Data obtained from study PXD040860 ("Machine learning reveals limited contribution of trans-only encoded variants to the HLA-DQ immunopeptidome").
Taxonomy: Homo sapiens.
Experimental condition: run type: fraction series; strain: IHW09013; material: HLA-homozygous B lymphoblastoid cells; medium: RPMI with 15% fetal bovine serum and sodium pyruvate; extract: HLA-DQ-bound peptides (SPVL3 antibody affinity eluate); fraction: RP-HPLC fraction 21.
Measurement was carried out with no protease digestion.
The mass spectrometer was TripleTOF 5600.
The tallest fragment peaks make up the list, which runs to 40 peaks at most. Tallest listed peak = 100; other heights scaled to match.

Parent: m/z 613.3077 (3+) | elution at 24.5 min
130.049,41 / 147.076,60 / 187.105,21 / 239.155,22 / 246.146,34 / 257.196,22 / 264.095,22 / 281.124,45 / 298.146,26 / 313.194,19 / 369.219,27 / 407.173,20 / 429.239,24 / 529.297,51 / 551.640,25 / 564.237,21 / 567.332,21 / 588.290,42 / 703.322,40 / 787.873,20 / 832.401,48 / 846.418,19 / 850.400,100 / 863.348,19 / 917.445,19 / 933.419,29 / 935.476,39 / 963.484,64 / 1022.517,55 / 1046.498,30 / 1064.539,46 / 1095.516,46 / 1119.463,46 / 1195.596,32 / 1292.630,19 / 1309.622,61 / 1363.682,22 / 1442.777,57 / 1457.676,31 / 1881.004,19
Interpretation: DVGTKSDFITMNPSVVQ
Confidence in the match: 0.99
Other candidates: nothing close
Modified residues: none
Calculated monoisotopic mass: 1836.8928 Da
Precursor mass error: +4.6 ppm
Intensity explained: 54%
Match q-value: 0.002
Stretches of unproven order: D1-S6, P13-V15
What each peak is: 130.049 is y1-17 | 147.076 is y1 | 187.105 is a2 | 246.146 is y2 | 529.297 is y5 | 588.290 is b6 | 703.322 is b7 | 787.873 is b15-18^2+ | 832.401 is b8-18 | 846.418 is b16^2+ | 850.400 is b8 | 935.476 is a9 | 963.484 is b9 | 1046.498 is b10-18 | 1064.539 is b10 | 1195.596 is b11 | 1292.630 is b12-17 | 1309.622 is b12